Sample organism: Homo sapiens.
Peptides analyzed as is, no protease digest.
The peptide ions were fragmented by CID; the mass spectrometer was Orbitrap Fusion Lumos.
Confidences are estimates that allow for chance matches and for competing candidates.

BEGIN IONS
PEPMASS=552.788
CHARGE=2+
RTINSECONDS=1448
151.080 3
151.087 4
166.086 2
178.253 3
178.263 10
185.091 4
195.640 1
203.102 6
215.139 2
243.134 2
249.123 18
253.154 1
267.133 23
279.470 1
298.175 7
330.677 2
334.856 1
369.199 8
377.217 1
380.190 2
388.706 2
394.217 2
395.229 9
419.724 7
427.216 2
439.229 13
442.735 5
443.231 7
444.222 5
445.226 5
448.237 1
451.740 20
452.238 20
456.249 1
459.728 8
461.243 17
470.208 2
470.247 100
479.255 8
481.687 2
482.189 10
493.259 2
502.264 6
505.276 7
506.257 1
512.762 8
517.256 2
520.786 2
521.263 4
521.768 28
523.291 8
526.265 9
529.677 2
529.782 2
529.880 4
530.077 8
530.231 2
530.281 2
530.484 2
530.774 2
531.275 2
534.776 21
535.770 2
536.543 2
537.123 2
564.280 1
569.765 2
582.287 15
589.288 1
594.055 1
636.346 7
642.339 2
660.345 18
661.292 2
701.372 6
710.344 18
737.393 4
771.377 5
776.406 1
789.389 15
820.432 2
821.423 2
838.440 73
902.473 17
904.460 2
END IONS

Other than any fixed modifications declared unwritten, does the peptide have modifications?
No, there is none to report.

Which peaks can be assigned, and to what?
y1 166.086; y2 267.133; y3 395.229; y4 523.291; y5 660.345; y5^2+ 330.677; y6 789.389; y7 902.473; y7^2+ 451.740; y8^2+ 502.264; b2 203.102; b4 445.226; b5 582.287; b6 710.344; b7 838.440; b7^2+ 419.724; b8^2+ 470.247; y2-H2O 249.123; y3-H2O 377.217; y4-H2O 505.276; y4-NH3 506.257; y5-H2O 642.339; y6-H2O 771.377; y7-H2O^2+ 442.735; y8-H2O^2+ 493.259; b2-H2O 185.091; b3-H2O 298.175; b4-H2O 427.216; b5-H2O 564.280; b7-H2O 820.432; b8-H2O^2+ 461.243; internal TL 215.139; internal LE 243.134; internal LEH 380.190; internal HQK 394.217; y7^2+ 13C 452.238

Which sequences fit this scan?
* TTLEHQKTF [99%]